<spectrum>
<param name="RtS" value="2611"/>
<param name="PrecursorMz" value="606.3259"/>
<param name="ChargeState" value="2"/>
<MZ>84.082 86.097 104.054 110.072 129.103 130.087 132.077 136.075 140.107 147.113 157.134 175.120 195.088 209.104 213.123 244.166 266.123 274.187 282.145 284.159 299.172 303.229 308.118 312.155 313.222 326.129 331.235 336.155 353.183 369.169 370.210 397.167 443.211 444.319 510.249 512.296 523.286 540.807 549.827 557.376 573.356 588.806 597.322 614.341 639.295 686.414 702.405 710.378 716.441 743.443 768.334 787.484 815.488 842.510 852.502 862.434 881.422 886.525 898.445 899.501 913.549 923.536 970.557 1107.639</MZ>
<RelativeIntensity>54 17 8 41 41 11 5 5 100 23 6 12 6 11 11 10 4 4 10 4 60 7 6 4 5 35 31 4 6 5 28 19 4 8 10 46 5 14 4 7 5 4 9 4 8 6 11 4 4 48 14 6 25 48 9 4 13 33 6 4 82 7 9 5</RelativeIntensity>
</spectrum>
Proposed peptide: MGHALEEIK(prop)K - strong, 90%
Chemical formula: C53H90N14O16S
Theoretical neutral mass: 1210.6380 Da
Mass error: -0.6 ppm
Intensity explained: 47%
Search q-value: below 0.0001
Taxon: Homo sapiens
Neutral mass: 1210.637 Da
Residues whose order the peaks leave open: none
Fragment matches: imm. K-NH3 at 84.08, imm. L/I at 86.10, imm. M at 104.05, imm. H at 110.07, y1-H2O at 129.10, y1-NH3 at 130.09, y1 at 147.11, internal GHA at 266.12, b3-H2O at 308.12, y2-H2O at 313.22, b3 at 326.13, y2 at 331.24, a4 at 369.17, b4 at 397.17, internal ALEE at 443.21, y3 at 444.32, b5 at 510.25, y8++ at 512.30, y9++ at 540.81, y4 at 573.36, precursor-H2O++ at 597.32, b6 at 639.30, y5 at 702.41, b7 at 768.33, y6 at 815.49, b8 at 881.42, y7 at 886.53

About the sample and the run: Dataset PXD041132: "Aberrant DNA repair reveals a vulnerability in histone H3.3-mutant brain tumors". The sample was taken from Homo sapiens. The sample: strain: U2OS; material: cells (histone gel bands from total extract). Enzyme used for proteolysis: trypsin. Recorded with HCD fragmentation (instrument: Q Exactive HF).